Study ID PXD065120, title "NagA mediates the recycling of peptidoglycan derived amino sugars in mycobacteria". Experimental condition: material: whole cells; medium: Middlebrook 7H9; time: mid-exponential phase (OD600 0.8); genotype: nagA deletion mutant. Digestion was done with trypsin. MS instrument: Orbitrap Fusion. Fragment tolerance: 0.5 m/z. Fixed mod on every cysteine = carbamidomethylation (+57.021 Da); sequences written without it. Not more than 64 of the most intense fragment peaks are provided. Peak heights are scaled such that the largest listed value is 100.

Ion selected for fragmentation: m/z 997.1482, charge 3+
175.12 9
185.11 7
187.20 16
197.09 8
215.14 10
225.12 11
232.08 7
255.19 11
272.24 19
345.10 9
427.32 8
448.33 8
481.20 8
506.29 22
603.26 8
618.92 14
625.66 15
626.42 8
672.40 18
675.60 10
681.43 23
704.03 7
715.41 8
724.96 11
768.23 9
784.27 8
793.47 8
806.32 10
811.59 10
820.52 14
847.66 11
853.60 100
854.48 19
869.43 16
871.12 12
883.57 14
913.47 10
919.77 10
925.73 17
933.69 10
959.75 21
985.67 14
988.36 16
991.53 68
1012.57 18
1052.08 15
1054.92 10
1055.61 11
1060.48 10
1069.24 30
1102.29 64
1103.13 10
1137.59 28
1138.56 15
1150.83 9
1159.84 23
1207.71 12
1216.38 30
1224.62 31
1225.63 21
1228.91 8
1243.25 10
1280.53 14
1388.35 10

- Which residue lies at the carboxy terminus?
  R (arginine).

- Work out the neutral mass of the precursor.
  (m/z − 1.00728) × 3 = 2988.423 Da.

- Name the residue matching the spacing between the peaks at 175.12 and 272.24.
  The observed gap, 97.12, agrees with the residue mass of proline (P), 97.05.

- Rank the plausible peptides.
  1) LTTDQLDGFRQEHSHSGGGLPSYPHPR - 0.99

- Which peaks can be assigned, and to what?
  853.60 [y7+]; 1102.29 [y20++]; 1224.62 [y12+]; 1069.24 [b20++]; 1216.38 [y22++]; 1137.59 [y11+]; 1159.84 [y21++]; 681.43 [y13++]; 506.29 [y4+]; 959.75 [y26+++]; 1225.63 [y12+ M+1]; 272.24 [y2+]; 854.48 [y7+ M+1]; 1012.57 [b19++]; 672.40 [b6+]; 187.20 [a2+]; 1138.56 [y11+ M+1]; 1280.53 [y23++]; 883.57 [b15++]; 724.96 [y14++]; 255.19 [y2-NH3+]; 1388.35 [y25++]; 675.60 [b19+++]; 215.14 [b2+]; 175.12 [y1+]; 197.09 [b2-H2O+]; 793.47 [y15++]; 427.32 [y7++]

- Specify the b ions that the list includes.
  b2, b6, b15, b19 and b20.

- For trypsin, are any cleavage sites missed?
  Cleavage was missed after R10, for a total of 1.

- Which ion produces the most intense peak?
  The ion y7+ accounts for m/z 853.60: the last 7 residues (PSYPHPR), charge 1+.